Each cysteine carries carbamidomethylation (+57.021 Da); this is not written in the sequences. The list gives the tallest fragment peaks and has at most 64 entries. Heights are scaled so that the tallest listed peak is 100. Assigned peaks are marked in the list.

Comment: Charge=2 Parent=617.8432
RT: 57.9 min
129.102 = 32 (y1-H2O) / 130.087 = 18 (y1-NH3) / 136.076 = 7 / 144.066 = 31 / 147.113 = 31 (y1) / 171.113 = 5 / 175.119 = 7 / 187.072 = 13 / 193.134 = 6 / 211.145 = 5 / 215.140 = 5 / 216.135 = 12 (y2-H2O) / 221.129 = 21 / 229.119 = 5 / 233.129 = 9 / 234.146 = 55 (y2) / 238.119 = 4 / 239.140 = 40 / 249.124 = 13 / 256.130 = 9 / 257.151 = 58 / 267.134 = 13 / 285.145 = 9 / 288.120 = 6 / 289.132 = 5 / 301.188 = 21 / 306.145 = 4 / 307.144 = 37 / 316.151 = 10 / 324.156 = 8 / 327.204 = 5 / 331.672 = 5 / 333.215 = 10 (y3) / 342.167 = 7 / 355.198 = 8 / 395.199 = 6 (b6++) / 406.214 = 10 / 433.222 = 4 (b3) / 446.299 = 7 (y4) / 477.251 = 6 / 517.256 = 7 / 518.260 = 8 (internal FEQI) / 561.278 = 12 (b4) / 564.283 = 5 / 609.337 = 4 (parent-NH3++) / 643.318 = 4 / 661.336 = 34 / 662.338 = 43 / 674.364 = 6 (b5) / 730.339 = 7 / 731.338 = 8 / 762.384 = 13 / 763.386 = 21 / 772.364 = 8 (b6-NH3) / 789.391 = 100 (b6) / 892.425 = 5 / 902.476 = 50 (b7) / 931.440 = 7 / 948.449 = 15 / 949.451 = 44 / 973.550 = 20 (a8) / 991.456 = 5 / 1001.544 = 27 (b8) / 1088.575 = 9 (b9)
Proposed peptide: RFEQIDIVSK
How sure: high
Alternative assignments: none found
PTMs: none; Elemental formula: C55H91N15O17; Precursor error: +0.1 ppm; Intensity explained: 41%; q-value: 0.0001; Protein match: Carboxylic ester hydrolase (JHE, Q8WSJ5); Position in protein: 366-375; Protein's organism: Bombyx mori

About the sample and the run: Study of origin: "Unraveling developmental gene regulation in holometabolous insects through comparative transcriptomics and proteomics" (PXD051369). The biological material was derived from Bombyx mori. Experimental condition: material: whole animal; time: pupa, day 3 post-pupation; stage: pupa. Digested with trypsin. Instrument: Orbitrap Exploris 480, HCD.